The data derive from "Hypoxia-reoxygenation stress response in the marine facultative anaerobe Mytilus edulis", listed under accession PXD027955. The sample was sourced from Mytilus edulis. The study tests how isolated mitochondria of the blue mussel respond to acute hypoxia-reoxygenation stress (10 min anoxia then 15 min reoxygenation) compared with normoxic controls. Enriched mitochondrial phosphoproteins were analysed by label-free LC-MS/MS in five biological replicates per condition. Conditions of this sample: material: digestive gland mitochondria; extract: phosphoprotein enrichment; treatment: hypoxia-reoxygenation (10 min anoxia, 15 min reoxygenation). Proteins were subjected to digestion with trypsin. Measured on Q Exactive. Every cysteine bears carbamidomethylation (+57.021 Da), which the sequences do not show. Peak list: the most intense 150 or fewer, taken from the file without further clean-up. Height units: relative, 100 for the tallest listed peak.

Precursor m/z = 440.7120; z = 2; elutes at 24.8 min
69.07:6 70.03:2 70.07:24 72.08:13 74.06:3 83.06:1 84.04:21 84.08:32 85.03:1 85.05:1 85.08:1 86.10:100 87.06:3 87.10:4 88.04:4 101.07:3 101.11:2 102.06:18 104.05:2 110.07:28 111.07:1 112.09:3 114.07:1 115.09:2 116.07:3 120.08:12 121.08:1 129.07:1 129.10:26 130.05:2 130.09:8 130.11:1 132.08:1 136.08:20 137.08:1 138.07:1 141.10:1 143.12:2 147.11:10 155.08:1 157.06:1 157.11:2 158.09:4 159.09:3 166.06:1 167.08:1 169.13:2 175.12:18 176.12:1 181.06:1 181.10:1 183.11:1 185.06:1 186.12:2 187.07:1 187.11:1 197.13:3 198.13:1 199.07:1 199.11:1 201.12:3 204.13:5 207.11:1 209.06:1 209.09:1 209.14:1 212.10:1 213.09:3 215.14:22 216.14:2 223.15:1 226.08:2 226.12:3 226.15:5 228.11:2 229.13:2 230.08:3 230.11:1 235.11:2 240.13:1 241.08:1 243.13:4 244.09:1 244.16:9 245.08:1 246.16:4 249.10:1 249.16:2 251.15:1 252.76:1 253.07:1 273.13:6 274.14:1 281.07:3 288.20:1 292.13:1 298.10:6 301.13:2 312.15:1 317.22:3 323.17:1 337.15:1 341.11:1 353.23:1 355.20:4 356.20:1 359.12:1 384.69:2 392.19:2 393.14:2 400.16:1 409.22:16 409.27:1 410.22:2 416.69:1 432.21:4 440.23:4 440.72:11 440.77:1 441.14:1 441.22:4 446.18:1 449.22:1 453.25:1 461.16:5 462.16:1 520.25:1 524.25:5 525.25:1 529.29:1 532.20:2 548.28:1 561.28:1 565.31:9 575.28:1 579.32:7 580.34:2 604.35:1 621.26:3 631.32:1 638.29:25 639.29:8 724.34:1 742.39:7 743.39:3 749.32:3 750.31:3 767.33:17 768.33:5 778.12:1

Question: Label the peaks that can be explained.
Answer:
ion	m/z
E-H2O immonium	84.04
E-H2O immonium M+1	85.05
L/I immonium	86.10
N immonium	87.06
L/I immonium M+1	87.10
D immonium	88.04
E immonium	102.06
R-NH3 immonium	112.09
Y immonium	136.08
Y immonium M+1	137.08
y1-H2O	157.11
y1-NH3	158.09
y1	175.12
y1 M+1	176.12
internal YA-CO	207.11
a2	215.14
a2 M+1	216.14
internal EN-H2O	226.08
y2-NH3	229.13
internal ND	230.08
internal YA	235.11
b2	243.13
internal EN	244.09
y2	246.16
internal END-H2O	341.11
internal END	359.12
y3-NH3	392.19
internal NDY	393.14
y3	409.22
y3 M+1	410.22
y4	524.25
y4 M+1	525.25
y5-NH3	621.26
y5	638.29
y5 M+1	639.29
y6-H2O	749.32
y6	767.33
y6 M+1	768.33

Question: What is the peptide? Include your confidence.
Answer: IENDYAR
Reliability: confident, 99%

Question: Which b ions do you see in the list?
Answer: b2.

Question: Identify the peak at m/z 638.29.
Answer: m/z 638.29 is identified as y5, representing the last 5 residues (NDYAR), charge 1+.